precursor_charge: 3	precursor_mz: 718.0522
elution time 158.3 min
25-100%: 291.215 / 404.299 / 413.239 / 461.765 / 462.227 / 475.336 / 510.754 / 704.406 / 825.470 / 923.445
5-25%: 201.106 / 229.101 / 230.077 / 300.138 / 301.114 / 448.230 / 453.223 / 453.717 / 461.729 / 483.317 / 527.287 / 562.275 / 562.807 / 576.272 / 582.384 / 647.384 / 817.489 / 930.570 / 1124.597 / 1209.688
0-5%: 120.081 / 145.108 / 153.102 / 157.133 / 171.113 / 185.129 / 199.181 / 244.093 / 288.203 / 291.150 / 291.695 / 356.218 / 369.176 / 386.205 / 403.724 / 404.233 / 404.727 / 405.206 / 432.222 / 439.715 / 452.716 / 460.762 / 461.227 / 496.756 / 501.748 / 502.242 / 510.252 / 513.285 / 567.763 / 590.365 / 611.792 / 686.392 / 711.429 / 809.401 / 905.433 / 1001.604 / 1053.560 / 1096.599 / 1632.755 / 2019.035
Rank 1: (itraq4)-RLS(ph)VENPMALLGGDALK(itraq4) (firm, 99%)
Modified residues: an iTRAQ 4-plex tag on the N-terminus, phosphorylation on S3 and an iTRAQ 4-plex tag on K17; Molecular formula: C85[13C]6H159N24[15N]2O29PS; Calculated mass: 2151.1367 Da; Mass error: -0.9 ppm; Backbone bonds with an ion: 13 of 16; Protein match: Sal-like protein 3 (Sall3, Q62255); Location: 1195-1211; Protein's organism: Mus musculus; Measured neutral mass: 2151.135 Da; Residues whose order the peaks leave open: R1-S3, V4-E5
Fragment annotation:
- 145.108: whole tag
- 157.133: int AL-CO
- 171.113: int LG
- 185.129: int AL
- 201.106: int PM-CO
- 229.101: int PM
- 230.077: int GGD
- 244.093: int EN
- 291.150: b3++
- 291.215: y1+
- 291.695: b4-H3PO4++
- 300.138: int PMA
- 301.114: int GGDA
- 356.218: b5-H3PO4++
- 404.299: y2+
- 405.206: b5++
- 413.239: b6-H3PO4++
- 453.223: b6-H2O++
- 453.717: b6-NH3++
- 461.765: b7-H3PO4++
- 462.227: b6++
- 475.336: y3+
- 483.317: b3-H3PO4+
- 501.748: b7-H2O++
- 502.242: b7-NH3++
- 510.754: b7++
- 527.287: b8-H3PO4++
- 562.807: b9-H3PO4++
- 567.763: b8-NH3++
- 576.272: b8++
- 582.384: b4-H3PO4+
- 590.365: y4+
- 611.792: b9++
- 647.384: y5+
- 686.392: y6-H2O+
- 704.406: y6+
- 711.429: b5-H3PO4+
- 809.401: b5+
- 817.489: y7+
- 825.470: b6-H3PO4+
- 905.433: b6-H2O+
- 923.445: b6+
- 930.570: y8+
- 1001.604: y9+
- 1053.560: b8-H3PO4+
- 1124.597: b9-H3PO4+

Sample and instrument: The sample was prepared from Mus musculus. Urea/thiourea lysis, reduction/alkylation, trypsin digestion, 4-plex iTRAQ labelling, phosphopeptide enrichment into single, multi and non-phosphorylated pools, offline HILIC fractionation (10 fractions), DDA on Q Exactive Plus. Sample details: material: primary astrocytes; extract: singly phosphorylated peptides; fraction: 2. Digestion of the proteins employed trypsin.